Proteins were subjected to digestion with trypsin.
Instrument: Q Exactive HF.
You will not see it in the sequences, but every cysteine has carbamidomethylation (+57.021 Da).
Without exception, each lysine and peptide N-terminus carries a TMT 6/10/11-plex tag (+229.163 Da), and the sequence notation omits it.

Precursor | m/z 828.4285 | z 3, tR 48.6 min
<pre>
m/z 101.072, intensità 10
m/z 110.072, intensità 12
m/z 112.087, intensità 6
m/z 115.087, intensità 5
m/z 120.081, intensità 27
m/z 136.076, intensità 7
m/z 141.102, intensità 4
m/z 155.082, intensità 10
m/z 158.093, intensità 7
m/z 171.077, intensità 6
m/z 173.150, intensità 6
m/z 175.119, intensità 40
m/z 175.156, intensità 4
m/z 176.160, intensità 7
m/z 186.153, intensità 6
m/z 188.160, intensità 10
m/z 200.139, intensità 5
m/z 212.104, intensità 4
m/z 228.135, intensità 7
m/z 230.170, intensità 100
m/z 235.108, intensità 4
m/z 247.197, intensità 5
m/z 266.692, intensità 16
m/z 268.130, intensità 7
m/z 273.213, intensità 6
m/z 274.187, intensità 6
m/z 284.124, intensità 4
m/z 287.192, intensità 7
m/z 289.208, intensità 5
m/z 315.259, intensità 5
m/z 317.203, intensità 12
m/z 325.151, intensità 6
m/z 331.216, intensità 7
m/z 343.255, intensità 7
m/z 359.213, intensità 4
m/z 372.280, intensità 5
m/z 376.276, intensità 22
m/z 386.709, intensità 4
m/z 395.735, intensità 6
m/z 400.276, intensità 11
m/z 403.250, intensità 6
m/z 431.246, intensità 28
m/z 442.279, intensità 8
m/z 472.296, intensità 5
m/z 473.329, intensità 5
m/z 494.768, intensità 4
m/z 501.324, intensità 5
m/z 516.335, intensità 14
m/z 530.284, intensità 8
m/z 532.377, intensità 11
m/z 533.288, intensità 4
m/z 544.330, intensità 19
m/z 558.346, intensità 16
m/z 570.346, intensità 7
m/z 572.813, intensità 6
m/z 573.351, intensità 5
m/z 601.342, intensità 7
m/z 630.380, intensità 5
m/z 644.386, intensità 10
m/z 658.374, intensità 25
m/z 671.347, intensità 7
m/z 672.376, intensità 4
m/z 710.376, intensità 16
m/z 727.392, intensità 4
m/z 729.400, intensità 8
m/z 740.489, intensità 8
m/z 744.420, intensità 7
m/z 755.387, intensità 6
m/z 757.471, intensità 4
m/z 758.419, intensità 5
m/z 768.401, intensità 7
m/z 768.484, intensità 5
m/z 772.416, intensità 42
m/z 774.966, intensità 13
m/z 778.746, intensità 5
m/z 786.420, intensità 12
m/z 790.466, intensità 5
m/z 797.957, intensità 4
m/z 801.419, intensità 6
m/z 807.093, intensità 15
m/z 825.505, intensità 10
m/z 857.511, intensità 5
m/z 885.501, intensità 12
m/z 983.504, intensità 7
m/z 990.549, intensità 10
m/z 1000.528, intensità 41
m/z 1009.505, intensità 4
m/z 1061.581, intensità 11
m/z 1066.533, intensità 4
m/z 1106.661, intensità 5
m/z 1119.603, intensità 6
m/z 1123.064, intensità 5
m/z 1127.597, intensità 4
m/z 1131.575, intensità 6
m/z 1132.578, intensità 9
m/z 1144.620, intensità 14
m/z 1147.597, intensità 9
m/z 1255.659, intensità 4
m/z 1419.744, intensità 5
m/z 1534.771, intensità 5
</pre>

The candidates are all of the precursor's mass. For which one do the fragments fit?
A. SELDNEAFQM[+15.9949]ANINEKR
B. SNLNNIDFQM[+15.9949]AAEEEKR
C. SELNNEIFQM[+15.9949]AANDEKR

SNLNNIDFQM[+15.9949]AAEEEKR, listed as B. Matched b and y ions: 5 for A, 16 for B and 5 for C.

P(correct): 0.99
Assignments: {"imm(Q)": 101.072, "imm(R-NH3)": 112.087, "imm(F)": 120.081, "y1-NH3": 158.093, "y1": 175.119, "whole tag": 230.170, "y2++": 266.692, "a1": 289.208, "b1": 317.203, "y3++": 331.216, "y4++": 395.735, "a2": 403.250, "b2": 431.246, "a3": 516.335, "y2": 532.377, "b3": 544.330, "a4": 630.380, "b4": 658.374, "a5": 744.420, "b5-NH3": 755.387, "b5": 772.416, "y4": 790.466, "parent-CH4SO+++": 807.093, "a6": 857.511, "b6": 885.501, "b7-NH3": 983.504, "y6": 990.549, "b7": 1000.528, "y7": 1061.581, "a8": 1119.603, "y8-CH4SO": 1144.620, "b8": 1147.597, "y10-CH4SO": 1419.744, "y11-CH4SO": 1534.771}